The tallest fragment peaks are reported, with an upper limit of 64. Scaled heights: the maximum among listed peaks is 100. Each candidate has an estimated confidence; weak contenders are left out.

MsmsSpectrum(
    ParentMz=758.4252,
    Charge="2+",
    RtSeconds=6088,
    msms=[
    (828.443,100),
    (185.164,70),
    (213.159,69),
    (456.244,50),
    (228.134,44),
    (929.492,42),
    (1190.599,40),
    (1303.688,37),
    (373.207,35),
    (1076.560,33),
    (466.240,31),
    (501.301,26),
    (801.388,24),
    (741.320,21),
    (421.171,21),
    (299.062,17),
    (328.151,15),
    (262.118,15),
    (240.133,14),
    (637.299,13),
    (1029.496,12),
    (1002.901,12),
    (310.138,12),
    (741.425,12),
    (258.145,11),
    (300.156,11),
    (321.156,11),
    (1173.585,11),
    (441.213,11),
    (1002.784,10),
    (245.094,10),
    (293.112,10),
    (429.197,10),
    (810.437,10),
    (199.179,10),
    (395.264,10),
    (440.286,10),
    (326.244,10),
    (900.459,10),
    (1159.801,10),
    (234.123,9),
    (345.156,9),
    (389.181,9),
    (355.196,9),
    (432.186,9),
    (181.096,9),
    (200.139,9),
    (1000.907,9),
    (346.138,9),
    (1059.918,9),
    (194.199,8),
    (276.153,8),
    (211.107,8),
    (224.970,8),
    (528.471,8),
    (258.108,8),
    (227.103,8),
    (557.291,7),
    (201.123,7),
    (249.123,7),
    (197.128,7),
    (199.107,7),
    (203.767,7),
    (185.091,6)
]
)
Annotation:
276.153 → y2 +EK
373.207 → y3 +P
501.301 → y4 +K
828.443 → y7 +PTE
929.492 → y8 +T
1076.560 → y9 +F
1190.599 → y10 +N
1303.688 → y11 +L
213.159 → b2 +VL
326.244 → b3 +L
440.286 → b4 +N
258.145 → y2-H2O
355.196 → y3-H2O
810.437 → y7-H2O
456.244 → y8-H2O++
1173.585 → y10-NH3
185.164 → a2
181.096 → internal TP-H2O
199.107 → internal TP
200.139 → internal LN-CO
227.103 → internal PE
228.134 → internal LN
234.123 → internal NF-CO
249.123 → internal FT
262.118 → internal NF
300.156 → internal TPT
310.138 → internal PTE-H2O
328.151 → internal PTE
429.197 → internal TPTE
ID: VLLNFTPTEKPEK
ID confidence: high, 99%
Could also be: none close
PTMs: none; Chemical formula: C70H114N16O21; Mass error: +0.9 ppm; Intensity explained: 65%; Source protein: Uncharacterized protein (CT1900, Q8KB89); Protein positions: 336-348; Protein's organism: Chlorobaculum tepidum; Precursor neutral mass: 1514.836 Da; Stretches of unproven order: V1-L2, P7-E9, E12-K13

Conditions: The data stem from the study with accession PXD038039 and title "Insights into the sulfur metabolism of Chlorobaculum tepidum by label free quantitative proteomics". The sample was obtained from Chlorobaculum tepidum TLS. Lysis in S-TRAP buffer, TCEP/IAA, S-TRAP digestion, C18 desalting; nanoLC (C18, 45 min gradient for globules, 180 min for cells) on Orbitrap Fusion Lumos, DDA, HCD. Sample details: material: whole cell lysate; time: 40 hours post incubation. Proteolytic enzyme: trypsin. Fragmentation was done with HCD.